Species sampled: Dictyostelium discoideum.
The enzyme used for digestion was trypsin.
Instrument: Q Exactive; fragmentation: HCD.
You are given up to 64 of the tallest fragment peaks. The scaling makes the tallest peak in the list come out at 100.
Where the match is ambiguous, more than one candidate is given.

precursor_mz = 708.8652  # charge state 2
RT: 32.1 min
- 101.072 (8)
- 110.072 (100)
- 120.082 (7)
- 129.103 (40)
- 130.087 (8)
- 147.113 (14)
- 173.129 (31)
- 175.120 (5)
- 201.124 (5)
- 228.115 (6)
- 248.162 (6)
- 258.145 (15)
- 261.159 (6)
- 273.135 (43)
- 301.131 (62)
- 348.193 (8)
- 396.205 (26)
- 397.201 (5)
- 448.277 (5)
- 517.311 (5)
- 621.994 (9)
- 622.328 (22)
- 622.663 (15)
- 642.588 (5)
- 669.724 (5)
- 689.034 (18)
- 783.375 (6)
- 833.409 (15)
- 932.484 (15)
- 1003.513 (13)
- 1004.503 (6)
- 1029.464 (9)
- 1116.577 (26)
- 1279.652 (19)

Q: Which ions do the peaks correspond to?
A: Q immonium (101.072) | H immonium (110.072) | y1-H2O (129.103) | y1-NH3 (130.087) | y1 (147.113) | int(LS-CO) (173.129) | int(LS) (201.124) | y2-NH3 (258.145) | a2 (273.135) | b2 (301.131) | b3-H2O (396.205) | y7 (833.409) | y9 (1003.513) | b9 (1029.464) | y10 (1116.577) | y11 (1279.652)

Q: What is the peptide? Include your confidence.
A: HYLGLSNDELQK
Conf.: 0.99

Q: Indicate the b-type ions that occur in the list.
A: b2 and b9.